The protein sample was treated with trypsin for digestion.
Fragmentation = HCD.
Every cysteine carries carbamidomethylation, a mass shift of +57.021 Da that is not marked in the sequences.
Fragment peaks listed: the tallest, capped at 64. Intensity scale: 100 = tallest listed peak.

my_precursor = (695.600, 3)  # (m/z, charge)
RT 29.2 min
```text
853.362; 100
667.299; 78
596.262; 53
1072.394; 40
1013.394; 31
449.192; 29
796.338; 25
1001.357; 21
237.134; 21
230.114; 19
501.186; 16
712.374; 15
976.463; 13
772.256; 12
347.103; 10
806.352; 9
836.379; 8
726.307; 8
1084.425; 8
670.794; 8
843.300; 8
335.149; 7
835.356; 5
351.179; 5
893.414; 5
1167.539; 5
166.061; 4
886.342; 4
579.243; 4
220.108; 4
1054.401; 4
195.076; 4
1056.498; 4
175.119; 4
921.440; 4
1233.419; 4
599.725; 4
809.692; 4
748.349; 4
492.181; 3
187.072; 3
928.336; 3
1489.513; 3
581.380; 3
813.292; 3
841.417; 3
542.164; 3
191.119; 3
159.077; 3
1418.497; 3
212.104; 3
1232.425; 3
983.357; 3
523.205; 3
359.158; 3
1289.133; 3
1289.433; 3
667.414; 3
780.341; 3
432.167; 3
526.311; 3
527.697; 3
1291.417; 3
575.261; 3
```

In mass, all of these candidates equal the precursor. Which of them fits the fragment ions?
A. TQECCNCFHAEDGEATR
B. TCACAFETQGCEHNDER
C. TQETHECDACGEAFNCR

C, i.e. TQETHECDACGEAFNCR.

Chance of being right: 99%
Fragment assignments: int DA-28 = 159.077 | y(1) = 175.119 | int DA = 187.072 | b(2)-18 = 212.104 | b(2) = 230.114 | y(2) = 335.149 | int CDA = 347.103 | b(3) = 359.158 | y(3)-17 = 432.167 | y(3) = 449.192 | b(8)-18(2+) = 492.181 | b(8)(2+) = 501.186 | b(9)-18(2+) = 527.697 | int HECD = 542.164 | b(5)-18 = 579.243 | y(4) = 596.262 | y(5) = 667.299 | b(6) = 726.307 | y(6) = 796.338 | y(13)(2+) = 813.292 | y(7)-18 = 835.356 | y(7) = 853.362 | b(7) = 886.342 | y(15)(2+) = 928.336 | b(8)-18 = 983.357 | b(8) = 1001.357 | y(8) = 1013.394 | b(9)-18 = 1054.401 | b(9) = 1072.394 | y(9) = 1084.425 | b(10) = 1232.425 | b(10) M+1 = 1233.419 | b(11) = 1289.433 | b(12) = 1418.497 | b(13) = 1489.513